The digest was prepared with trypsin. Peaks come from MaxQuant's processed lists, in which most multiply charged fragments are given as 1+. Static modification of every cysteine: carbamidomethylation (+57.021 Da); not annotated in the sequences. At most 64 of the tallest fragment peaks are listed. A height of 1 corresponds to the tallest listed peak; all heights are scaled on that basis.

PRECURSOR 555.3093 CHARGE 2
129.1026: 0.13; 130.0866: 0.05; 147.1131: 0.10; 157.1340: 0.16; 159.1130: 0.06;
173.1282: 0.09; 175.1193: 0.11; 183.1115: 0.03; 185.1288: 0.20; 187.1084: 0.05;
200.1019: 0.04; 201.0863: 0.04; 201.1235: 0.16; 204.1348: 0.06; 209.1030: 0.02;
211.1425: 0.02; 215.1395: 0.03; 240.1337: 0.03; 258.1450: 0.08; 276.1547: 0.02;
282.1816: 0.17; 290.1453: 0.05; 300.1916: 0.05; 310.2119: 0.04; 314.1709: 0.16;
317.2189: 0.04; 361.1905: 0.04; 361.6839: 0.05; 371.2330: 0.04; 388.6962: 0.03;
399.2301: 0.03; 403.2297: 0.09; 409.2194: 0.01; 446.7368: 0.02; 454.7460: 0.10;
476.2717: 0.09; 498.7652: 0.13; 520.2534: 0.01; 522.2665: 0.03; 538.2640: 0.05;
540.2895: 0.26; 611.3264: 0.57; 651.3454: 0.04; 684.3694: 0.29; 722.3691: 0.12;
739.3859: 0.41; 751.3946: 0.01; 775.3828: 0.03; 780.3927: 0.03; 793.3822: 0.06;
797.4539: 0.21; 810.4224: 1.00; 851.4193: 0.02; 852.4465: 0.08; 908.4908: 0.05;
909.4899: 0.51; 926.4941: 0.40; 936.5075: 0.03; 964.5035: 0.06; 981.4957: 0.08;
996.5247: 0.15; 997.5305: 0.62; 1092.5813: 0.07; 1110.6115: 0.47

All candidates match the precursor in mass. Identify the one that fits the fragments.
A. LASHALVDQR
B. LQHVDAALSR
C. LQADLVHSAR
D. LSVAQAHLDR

Which one? D, LSVAQAHLDR. Matched fragment ions of the b and y series: 5 for A, 3 for B, 3 for C and 13 for D.

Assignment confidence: 0.99
Peak identities: 810.42 -> y7, 611.33 -> y5, 909.49 -> y8, 739.39 -> y6, 540.29 -> y4, 282.18 -> b3-H2O, 201.12 -> b2, 996.52 -> y9, 498.77 -> y9(2+), 175.12 -> y1, 173.13 -> a2, 403.23 -> y3, 258.15 -> internal-SVA, 159.11 -> internal-SV-CO, 300.19 -> b3, 290.15 -> y2, 187.11 -> internal-SV, 361.68 -> y6-NH3(2+), 371.23 -> b4, 361.19 -> y6-H2O(2+), 200.10 -> internal-AQ, 183.11 -> b2-H2O, 240.13 -> internal-SVA-H2O, 209.10 -> internal-AH, 446.74 -> y8-NH3(2+)